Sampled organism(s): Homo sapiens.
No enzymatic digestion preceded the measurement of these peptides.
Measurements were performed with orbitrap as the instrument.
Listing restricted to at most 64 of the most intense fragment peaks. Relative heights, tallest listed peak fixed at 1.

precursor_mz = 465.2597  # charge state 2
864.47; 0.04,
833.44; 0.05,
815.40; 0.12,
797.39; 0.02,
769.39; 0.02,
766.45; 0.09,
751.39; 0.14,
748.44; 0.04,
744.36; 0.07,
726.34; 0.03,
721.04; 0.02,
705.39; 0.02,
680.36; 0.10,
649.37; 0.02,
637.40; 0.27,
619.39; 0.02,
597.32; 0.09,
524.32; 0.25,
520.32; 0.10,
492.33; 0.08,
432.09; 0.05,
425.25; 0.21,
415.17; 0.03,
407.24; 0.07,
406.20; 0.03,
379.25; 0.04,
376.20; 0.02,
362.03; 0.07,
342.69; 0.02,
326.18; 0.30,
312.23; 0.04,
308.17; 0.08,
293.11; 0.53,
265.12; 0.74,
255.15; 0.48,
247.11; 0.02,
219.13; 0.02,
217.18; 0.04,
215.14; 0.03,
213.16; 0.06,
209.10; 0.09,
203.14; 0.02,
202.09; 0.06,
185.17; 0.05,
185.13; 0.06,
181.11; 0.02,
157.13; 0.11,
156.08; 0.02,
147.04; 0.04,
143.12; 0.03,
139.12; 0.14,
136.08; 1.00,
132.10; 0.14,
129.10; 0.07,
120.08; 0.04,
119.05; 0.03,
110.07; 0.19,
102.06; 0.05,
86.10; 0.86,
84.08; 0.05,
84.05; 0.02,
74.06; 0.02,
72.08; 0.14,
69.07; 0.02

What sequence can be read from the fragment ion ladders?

At charge 2+, a precursor m/z of 465.2597 gives a neutral mass of 928.505 Da.

y series (read from the C-terminus; start 19.018, water plus a proton):
y2 255.15: +236.13 = a gap that could be H + V
y3 326.18: +71.03 = A
y4 425.25: +99.07 = V
y5 524.32: +99.07 = V
y6 637.40: +113.08 = L/I
y7 766.45: +129.05 = E
End of the y ladder to MH+: 163.06 = Y

b ladder (N-terminus first), start = proton (1.007):
b2 293.11: +292.10 = a gap that could be E + Y
b3 406.20: +113.09 = L/I

Combined: YELVVA{236.13}. These steps give only the mass of each gap. Each L may be isoleucine.

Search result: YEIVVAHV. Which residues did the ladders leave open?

HV accounts for the 236.13 gap (calc. 236.127).
The whole peptide comes to 928.502 Da, against 928.505 measured.

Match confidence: very high
Fragment assignments: {"imm. V": 72.08, "imm. E-H2O": 84.05, "imm. L/I": 86.10, "imm. E": 102.06, "imm. H": 110.07, "imm. Y": 136.08, "int. AH-CO": 181.11, "int. IV-CO": 185.17, "int. AH": 209.10, "int. IV": 213.16, "y2": 255.15, "a2": 265.12, "b2": 293.11, "y3-H2O": 308.17, "int. IVV": 312.23, "y3": 326.18, "b3": 406.20, "y4-H2O": 407.24, "y4": 425.25, "y5": 524.32, "y6": 637.40, "y7-H2O": 748.44, "y7": 766.45}